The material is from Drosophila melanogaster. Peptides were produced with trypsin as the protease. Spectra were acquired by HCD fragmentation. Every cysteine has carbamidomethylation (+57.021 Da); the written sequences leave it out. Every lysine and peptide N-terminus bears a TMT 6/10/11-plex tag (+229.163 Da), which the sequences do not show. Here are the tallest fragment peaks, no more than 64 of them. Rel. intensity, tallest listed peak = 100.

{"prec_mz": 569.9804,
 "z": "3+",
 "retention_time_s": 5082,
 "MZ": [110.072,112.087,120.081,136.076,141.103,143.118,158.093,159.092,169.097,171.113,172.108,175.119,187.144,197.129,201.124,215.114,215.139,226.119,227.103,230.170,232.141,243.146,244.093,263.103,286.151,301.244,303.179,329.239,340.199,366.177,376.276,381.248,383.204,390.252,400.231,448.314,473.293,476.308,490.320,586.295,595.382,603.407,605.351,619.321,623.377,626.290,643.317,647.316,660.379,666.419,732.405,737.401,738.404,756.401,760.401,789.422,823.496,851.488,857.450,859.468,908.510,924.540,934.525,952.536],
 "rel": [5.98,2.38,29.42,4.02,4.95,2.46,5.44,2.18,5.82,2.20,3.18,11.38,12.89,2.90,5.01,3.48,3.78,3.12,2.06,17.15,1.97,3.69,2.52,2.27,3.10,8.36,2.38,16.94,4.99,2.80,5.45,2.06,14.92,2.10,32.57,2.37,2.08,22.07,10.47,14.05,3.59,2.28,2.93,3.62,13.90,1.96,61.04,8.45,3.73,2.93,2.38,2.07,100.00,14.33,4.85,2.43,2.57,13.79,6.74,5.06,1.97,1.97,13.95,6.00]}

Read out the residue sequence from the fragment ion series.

For the precursor at m/z 569.9804 in charge state 3+, the neutral mass is 1706.919 Da.

From the C-terminus, the y series, with water plus one proton (19.018) as its origin:
y1 175.119: +156.101 = R
y2 232.141: +57.022 = G
y3 303.179: +71.038 = A
y4 400.231: +97.052 = P
y 586.295: +186.064 = possibly W, or A + D, or E + G (order not shown)
y 643.317: +57.022 = G
y 756.401: +113.084 = L/I
y 857.450: +101.049 = T
From: last y ion; to: whole peptide (MH+); difference: 850.48 = residues left unassigned

From a start of one proton (1.007), the b ions read from the N-terminal end:
b1 329.239: +328.232 = V with the terminal +229.16
b2 476.308: +147.069 = F
b3 623.377: +147.069 = F
b4 738.404: +115.027 = D
b5 851.488: +113.084 = L/I
b6 952.536: +101.048 = T

So far the sequence reads VFFDLTLG(186.064 Da)PAGR, with masses in place of the unread parts. Read L as L or I.

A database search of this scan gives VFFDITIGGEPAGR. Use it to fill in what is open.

- GE: calculated 186.064, observed 186.064
Whole peptide: calculated 1706.919 Da, measured 1706.919.

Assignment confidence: 99%
Fragment assignments: imm R-NH3 112.087 | imm F 120.081 | int. PA-CO 141.103 | int. IG-CO 143.118 | y1-NH3 158.093 | int. PA 169.097 | int. IG 171.113 | y1 175.119 | int. IT-CO 187.144 | int. IT-H2O 197.129 | y2-NH3 215.114 | int. IT 215.139 | int. PAG 226.119 | int. EP 227.103 | intact tag 230.170 | y2 232.141 | int. GGE 244.093 | int. FD 263.103 | y3-NH3 286.151 | a1 301.244 | y3 303.179 | b1 329.239 | y4-NH3 383.204 | y4 400.231 | a2 448.314 | b2 476.308 | y6 586.295 | a3 595.382 | b3 623.377 | y7-NH3 626.290 | y7 643.317 | b4 738.404 | y8 756.401 | a5 823.496 | b5 851.488 | y9 857.450 | a6 924.540 | b6-H2O 934.525 | b6 952.536